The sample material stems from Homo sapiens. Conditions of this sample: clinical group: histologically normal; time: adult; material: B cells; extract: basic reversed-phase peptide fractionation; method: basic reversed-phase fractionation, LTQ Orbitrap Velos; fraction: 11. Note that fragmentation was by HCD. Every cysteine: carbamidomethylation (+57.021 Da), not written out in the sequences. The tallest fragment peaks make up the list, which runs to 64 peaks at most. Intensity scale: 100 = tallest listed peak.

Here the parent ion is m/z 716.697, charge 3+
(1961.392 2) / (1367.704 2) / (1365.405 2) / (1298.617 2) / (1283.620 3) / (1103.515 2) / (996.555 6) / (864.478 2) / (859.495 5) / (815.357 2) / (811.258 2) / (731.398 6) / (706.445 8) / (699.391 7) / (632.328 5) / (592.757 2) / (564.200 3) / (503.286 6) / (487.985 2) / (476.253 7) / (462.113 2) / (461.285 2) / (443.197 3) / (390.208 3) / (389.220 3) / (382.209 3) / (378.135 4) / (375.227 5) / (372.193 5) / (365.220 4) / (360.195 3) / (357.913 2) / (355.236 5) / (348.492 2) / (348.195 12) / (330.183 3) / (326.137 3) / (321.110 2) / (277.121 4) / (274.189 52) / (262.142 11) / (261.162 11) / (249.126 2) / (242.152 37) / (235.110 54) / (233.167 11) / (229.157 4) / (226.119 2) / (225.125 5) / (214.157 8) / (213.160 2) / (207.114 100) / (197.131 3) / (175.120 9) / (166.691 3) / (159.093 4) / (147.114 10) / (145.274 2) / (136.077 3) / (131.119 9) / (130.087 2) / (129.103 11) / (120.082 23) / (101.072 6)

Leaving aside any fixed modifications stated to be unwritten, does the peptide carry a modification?
No reportable modification.

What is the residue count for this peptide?
The peptide has 18 residues.

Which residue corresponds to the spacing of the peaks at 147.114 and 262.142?
The difference is 115.028, which corresponds to aspartate (D), residue mass 115.027.

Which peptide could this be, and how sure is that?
{"SFLQLFEGDDHKVEQLDK": "99%"}

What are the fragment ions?
207.11 a2; 235.11 b2; 242.15 int LQ; 120.08 F immonium; 348.20 b3; 262.14 y2; 261.16 int FL; 233.17 int FL-CO; 129.10 y1-H2O; 147.11 y1; 214.16 int LQ-CO; 476.25 b4; 101.07 Q immonium; 731.40 y6; 503.29 y4; 996.56 y8; 859.50 y7; 375.23 y3; 372.19 int LFE-H2O; 632.33 y5; 355.24 int LQL; 277.12 int FE; 330.18 b3-H2O; 390.21 int LFE; 389.22 int FLQ; 249.13 int FE-CO; 130.09 y1-NH3

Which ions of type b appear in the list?
b2, b3 and b4.

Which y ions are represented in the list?
y1, y2, y3, y4, y5, y6, y7 and y8.

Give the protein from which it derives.
Adenylosuccinate lyase (ADSL, P30566), residues 207 to 224.